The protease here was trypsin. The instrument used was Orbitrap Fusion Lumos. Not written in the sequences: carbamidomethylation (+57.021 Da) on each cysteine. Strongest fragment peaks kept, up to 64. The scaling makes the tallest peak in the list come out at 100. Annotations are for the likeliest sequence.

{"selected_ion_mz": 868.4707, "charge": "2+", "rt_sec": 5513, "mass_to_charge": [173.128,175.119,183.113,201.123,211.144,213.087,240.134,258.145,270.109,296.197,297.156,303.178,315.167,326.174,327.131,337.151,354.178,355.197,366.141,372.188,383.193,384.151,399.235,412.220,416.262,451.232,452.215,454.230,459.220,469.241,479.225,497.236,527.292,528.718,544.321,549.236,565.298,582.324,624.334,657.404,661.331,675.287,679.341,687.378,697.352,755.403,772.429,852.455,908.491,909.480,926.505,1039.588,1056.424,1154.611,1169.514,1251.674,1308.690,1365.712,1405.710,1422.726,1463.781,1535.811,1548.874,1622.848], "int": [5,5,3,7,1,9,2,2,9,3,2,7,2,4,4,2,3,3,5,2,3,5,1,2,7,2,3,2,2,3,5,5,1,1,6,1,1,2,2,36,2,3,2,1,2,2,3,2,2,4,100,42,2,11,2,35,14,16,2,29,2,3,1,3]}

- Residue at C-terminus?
  Arginine, R.

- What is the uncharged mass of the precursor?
  Neutral mass: 1734.927 Da; formula: (m/z − 1.00728) × 2.

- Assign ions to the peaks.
  y1+ +R = 175.119 | y3+ +GA = 303.178 | y4+ +L = 416.262 | y5+ +Q = 544.321 | y6+ +L = 657.404 | y7+ +D = 772.429 | y9+ +GP = 926.505 | y10+ +L = 1039.588 | y11+ +D = 1154.611 | y12+ +P = 1251.674 | y13+ +G = 1308.690 | y14+ +G = 1365.712 | y15+ +G = 1422.726 | y16+ +L = 1535.811 | y17+ +S = 1622.848 | b2+ +IS = 201.123 | b7+ = 582.324 | b8+ +D = 697.352 | y4-NH3+ = 399.235 | y5-NH3+ = 527.292 | y7-NH3+ = 755.403 | y8-NH3+ = 852.455 | y9-H2O+ = 908.491 | y9-NH3+ = 909.480 | y15-NH3+ = 1405.710 | b2-H2O+ = 183.113 | b3-H2O+ = 296.197 | b8-H2O+ = 679.341 | a2+ = 173.128 | internal PD = 213.087 | internal SLG-H2O = 240.134 | internal SLG = 258.145 | internal GPD = 270.109 | internal SLGG = 315.167 | internal PDL = 326.174 | internal GGPD = 327.131 | internal GPDL = 383.193 | internal PDLQ = 454.230 | internal PDLQLG = 624.334

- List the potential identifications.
  ISLGGGPDLGPDLQLGAR (confidence 99%)

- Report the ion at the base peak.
  The m/z 926.505 peak is y9+, meaning the last 9 residues (GPDLQLGAR), charge 1+.